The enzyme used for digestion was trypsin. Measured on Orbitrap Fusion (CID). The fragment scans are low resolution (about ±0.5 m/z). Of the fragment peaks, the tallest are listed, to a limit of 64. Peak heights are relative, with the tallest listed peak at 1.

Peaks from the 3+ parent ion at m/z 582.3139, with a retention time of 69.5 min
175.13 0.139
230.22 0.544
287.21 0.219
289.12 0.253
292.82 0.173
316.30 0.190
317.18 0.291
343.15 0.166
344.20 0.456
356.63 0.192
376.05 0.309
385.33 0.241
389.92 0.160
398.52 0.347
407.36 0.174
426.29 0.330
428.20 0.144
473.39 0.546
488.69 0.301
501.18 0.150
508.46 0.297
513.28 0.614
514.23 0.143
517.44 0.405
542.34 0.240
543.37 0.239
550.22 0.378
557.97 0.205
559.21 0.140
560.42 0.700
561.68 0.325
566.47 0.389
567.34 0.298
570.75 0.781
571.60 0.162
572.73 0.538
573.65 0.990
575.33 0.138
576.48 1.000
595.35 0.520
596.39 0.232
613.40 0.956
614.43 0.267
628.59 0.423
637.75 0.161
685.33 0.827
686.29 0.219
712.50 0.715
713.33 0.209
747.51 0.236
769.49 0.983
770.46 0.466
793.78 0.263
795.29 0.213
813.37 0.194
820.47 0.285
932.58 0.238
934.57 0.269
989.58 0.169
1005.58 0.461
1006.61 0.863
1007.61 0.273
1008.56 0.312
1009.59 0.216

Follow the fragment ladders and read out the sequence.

The uncharged mass of the precursor at m/z 582.3139 (3+) is 1743.920 Da.

y ions, from the C-terminus, starting at water plus a proton (19.018):
y1 175.13: +156.11 = R
y2 289.12: +113.99 = N
y3 426.29: +137.17 = H
y4 513.28: +86.99 = S
y6 685.33: +172.05 = a gap, perhaps A + T, or D + G
y7 813.37: +128.04 = Q
Delta mass, final y ion to intact peptide (MH+): 931.56 = a stretch of undetermined residues

Reading from the N-terminal end, the b series starts at a proton (1.007):
b? 542.34: +541.33 = possibly R + R, after taking off the terminal +229.16
b? 613.40: +71.06 = A
b? 712.50: +99.10 = V
b? 769.49: +56.99 = G
b? 932.58: +163.09 = Y

Partial sequence: {541.33}AVGYQ{172.05}SHNR.

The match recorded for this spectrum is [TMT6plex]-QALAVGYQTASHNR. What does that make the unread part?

[TMT6plex]-QAL weighs 541.343, for the gap of 541.33.
TA weighs 172.085, for the gap of 172.05.
Calculated mass 1743.922 Da; observed 1743.920 Da.

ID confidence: firm
Peak annotations: [(576.48, "p-H2O+++"), (769.49, "b6"), (613.40, "b4"), (685.33, "y6"), (712.50, "b5"), (513.28, "y4"), (595.35, "b4-H2O"), (770.46, "b6 iso1"), (517.44, "y9++"), (426.29, "y3"), (488.69, "y8++"), (614.43, "b4 iso1"), (289.12, "y2"), (542.34, "b3"), (932.58, "b7"), (686.29, "y6 iso1"), (713.33, "b5 iso1"), (557.97, "y10-H2O++"), (813.37, "y7"), (407.36, "y7++"), (292.82, "y5++"), (343.15, "y6++"), (514.23, "y4 iso1"), (175.13, "y1")]